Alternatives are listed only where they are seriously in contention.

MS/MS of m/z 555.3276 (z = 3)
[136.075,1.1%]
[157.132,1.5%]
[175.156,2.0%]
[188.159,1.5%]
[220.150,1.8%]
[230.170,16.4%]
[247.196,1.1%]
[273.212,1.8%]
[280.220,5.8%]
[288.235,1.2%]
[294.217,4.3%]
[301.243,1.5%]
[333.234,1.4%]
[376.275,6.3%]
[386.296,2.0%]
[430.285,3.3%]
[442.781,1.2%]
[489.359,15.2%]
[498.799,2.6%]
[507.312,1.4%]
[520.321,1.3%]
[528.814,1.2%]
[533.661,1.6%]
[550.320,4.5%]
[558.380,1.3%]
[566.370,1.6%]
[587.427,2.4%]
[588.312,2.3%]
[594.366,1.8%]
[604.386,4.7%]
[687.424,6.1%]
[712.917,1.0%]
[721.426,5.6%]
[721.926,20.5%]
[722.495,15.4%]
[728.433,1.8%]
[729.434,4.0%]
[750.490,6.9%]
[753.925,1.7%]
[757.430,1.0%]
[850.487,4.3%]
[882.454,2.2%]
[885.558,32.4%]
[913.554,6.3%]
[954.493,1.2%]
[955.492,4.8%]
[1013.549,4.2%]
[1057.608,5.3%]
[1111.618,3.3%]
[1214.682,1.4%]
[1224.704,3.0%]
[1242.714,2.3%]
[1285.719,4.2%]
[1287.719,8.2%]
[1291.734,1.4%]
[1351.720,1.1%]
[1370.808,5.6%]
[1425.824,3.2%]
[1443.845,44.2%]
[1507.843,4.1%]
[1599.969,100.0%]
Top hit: (+229.16)-K(+229.16)YYM(+15.99)DLK(+229.16) (prob. 0.99)
Modifications: a TMT 6/10/11-plex tag on the N-terminus, a TMT 6/10/11-plex tag on K1, oxidation on M4 and a TMT 6/10/11-plex tag on K7; Calculated monoisotopic mass: 1662.9624 Da; Error: -0.8 ppm; Cleavages seen: 6 of 6; Source protein: Transcriptional activator protein Pur-alpha (Pura, P42669); Position in protein: 153-159; Measured neutral mass: 1662.961 Da; Order not fixed by the main ion series: none
Assigned peaks:
[136.075,1.1%] [Imm-Y]
[157.132,1.5%] [none]
[175.156,2.0%] [none]
[188.159,1.5%] [none]
[220.150,1.8%] [none]
[230.170,16.4%] [intact tag]
[247.196,1.1%] [none]
[273.212,1.8%] [none]
[280.220,5.8%] [none]
[288.235,1.2%] [none]
[294.217,4.3%] [b1++]
[301.243,1.5%] [none]
[333.234,1.4%] [none]
[376.275,6.3%] [y1+]
[386.296,2.0%] [none]
[430.285,3.3%] [none]
[442.781,1.2%] [none]
[489.359,15.2%] [y2+]
[498.799,2.6%] [none]
[507.312,1.4%] [none]
[520.321,1.3%] [none]
[528.814,1.2%] [none]
[533.661,1.6%] [none]
[550.320,4.5%] [none]
[558.380,1.3%] [none]
[566.370,1.6%] [none]
[587.427,2.4%] [b1+]
[588.312,2.3%] [b5++]
[594.366,1.8%] [none]
[604.386,4.7%] [y3+]
[687.424,6.1%] [y4-CH4SO+]
[712.917,1.0%] [none]
[721.426,5.6%] [none]
[721.926,20.5%] [none]
[722.495,15.4%] [a2+]
[728.433,1.8%] [none]
[729.434,4.0%] [none]
[750.490,6.9%] [b2+]
[753.925,1.7%] [none]
[757.430,1.0%] [none]
[850.487,4.3%] [y5-CH4SO+]
[882.454,2.2%] [none]
[885.558,32.4%] [a3+]
[913.554,6.3%] [b3+]
[954.493,1.2%] [none]
[955.492,4.8%] [none]
[1013.549,4.2%] [y6-CH4SO+]
[1057.608,5.3%] [none]
[1111.618,3.3%] [b5-CH4SO+]
[1214.682,1.4%] [none]
[1224.704,3.0%] [b6-CH4SO+]
[1242.714,2.3%] [none]
[1285.719,4.2%] [none]
[1287.719,8.2%] [none]
[1291.734,1.4%] [none]
[1351.720,1.1%] [none]
[1370.808,5.6%] [none]
[1425.824,3.2%] [none]
[1443.845,44.2%] [none]
[1507.843,4.1%] [none]
[1599.969,100.0%] [none]

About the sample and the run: organism=Mus musculus. Conditions of this sample: strain: C57BL/6J; genotype: wild type. Digest: trypsin. Instrument of acquisition: Orbitrap Fusion Lumos.